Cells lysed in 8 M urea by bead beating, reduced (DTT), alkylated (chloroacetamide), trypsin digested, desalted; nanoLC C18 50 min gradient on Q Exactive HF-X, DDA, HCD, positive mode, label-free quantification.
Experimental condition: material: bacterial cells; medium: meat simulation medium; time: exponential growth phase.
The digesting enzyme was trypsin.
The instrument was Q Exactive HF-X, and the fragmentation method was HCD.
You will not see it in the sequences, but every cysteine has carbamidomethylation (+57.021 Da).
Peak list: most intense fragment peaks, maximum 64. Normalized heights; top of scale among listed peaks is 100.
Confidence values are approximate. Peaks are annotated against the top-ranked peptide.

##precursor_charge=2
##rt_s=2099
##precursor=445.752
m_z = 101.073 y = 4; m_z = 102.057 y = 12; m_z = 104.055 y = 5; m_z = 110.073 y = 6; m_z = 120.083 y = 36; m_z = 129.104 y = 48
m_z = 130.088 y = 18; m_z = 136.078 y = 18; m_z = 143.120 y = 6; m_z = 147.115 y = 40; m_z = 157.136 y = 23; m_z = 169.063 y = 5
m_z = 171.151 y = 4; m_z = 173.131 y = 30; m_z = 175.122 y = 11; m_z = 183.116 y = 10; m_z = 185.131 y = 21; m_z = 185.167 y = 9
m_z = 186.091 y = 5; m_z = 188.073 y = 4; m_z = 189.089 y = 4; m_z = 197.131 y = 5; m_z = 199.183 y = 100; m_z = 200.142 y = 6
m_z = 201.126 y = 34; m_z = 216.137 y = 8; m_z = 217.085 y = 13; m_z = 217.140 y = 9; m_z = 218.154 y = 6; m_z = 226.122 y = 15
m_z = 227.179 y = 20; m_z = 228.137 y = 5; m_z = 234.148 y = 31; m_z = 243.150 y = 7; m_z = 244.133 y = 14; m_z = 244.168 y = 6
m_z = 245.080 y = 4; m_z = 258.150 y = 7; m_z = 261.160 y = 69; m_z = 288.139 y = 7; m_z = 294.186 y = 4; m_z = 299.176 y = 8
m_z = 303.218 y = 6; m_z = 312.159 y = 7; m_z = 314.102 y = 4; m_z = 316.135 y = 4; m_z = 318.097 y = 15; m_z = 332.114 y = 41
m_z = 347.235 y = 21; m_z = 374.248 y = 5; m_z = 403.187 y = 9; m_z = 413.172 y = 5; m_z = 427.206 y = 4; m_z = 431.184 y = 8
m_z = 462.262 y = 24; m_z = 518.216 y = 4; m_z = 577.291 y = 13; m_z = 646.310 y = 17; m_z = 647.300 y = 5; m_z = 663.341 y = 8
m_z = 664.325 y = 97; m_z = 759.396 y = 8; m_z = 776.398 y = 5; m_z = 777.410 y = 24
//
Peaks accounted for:
| m/z | ion |
|---|---|
| 199.183 | a2 |
| 664.325 | y6 |
| 129.104 | y1-H2O |
| 147.115 | y1 |
| 201.126 | int LS |
| 234.148 | y2 |
| 173.131 | int LS-CO |
| 777.410 | y7 |
| 462.262 | y4 |
| 347.235 | y3 |
| 227.179 | b2 |
| 130.088 | y1-NH3 |
| 646.310 | y6-H2O |
| 318.097 | int SN[+0.9840]D |
| 577.291 | y5 |
| 183.116 | int LS-H2O |
| 759.396 | y7-H2O |
| 431.184 | int LSN[+0.9840]D |
| 216.137 | y2-H2O |
| 647.300 | y6-NH3 |
Best match: LLSN[+0.9840]DLSK 99%
Molecular formula: C38H67N9O15
Theoretical neutral mass: 889.4757 Da
Explained intensity: 55%
Cleavages seen: 7 of 7
Protein match: Aminomethyltransferase (gcvT, A0A2X0S375)
Protein positions: 71-78
Taxon: Brochothrix thermosphacta
Observed mass: 889.489 Da
Residues whose order the peaks leave open: none